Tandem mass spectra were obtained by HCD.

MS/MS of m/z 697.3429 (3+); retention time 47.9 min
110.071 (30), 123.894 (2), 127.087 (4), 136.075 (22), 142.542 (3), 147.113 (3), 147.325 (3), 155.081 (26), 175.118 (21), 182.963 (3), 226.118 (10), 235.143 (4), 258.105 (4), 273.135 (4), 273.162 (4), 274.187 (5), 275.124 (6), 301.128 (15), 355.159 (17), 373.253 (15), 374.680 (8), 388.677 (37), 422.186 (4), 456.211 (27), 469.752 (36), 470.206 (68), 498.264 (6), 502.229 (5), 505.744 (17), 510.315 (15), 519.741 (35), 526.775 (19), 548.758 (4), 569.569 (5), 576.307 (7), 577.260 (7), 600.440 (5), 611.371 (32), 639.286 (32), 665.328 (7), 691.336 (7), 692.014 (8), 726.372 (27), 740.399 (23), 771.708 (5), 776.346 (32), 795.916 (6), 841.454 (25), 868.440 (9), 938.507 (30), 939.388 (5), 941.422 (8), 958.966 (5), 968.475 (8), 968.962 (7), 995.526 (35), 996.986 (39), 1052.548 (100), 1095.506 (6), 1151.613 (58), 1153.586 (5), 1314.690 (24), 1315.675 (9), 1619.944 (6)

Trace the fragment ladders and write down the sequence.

Charge 3+ and m/z 697.3429 put the neutral mass of the precursor at 2089.007 Da.

y ladder, read from the C-terminal end, beginning with water plus a proton (19.018):
y1 175.118: +156.100 = R
y2 274.187: +99.069 = V
y3 373.253: +99.066 = V
y4 510.315: +137.062 = H
y5 611.371: +101.056 = T
y6 740.399: +129.028 = E
y7 841.454: +101.055 = T
y8 938.507: +97.053 = P
y9 995.526: +57.019 = G
y10 1052.548: +57.022 = G
y11 1151.613: +99.065 = V
y12 1314.690: +163.077 = Y
What is left from the last y ion to MH+: 775.32 = a gap, left open

b series, reading in from the N-terminus, initial value a proton (1.007):
b2 155.081: +154.074 = a gap that could be G + P
b3 226.118: +71.037 = A
b4 355.159: +129.041 = E
b5 502.229: +147.070 = F
b6 639.286: +137.057 = H
b7 776.346: +137.060 = H
b(n) 1095.506: +319.160 = a gap that could be R + Y

Together the steps give (154.074 Da)AEFHHYVGGPTETHVVR, with each open stretch written as its mass.

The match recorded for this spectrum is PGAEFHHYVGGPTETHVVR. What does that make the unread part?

Gap 154.074 -> PG (154.074)
Total: 2089.013 Da calculated, 2089.007 Da from the precursor.

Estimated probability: 99%
Fragment assignments: 1052.548 y10 | 470.206 b8^2 | 1151.613 y11 | 996.986 y18^2 | 388.677 b7^2 | 469.752 y8^2 | 519.741 b9^2 | 995.526 y9 | 611.371 y5 | 639.286 b6 | 776.346 b7 | 110.071 imm(H) | 938.507 y8 | 726.372 y13^2 | 155.081 b2 | 841.454 y7 | 1314.690 y12 | 740.399 y6 | 136.075 imm(Y) | 175.118 y1 | 526.775 y10^2 | 355.159 b4 | 510.315 y4 | 301.128 internal-HY | 373.253 y3 | 226.118 b3 | 868.440 y15^2 | 968.475 y17^2 | 665.328 internal-PTETHV | 691.336 p-H2O^3 | 576.307 y11^2 | 1095.506 b10 | 275.124 internal-HH | 498.264 y9^2 | 502.229 b5 | 274.187 y2 | 127.087 a2 | 273.135 internal-HY-CO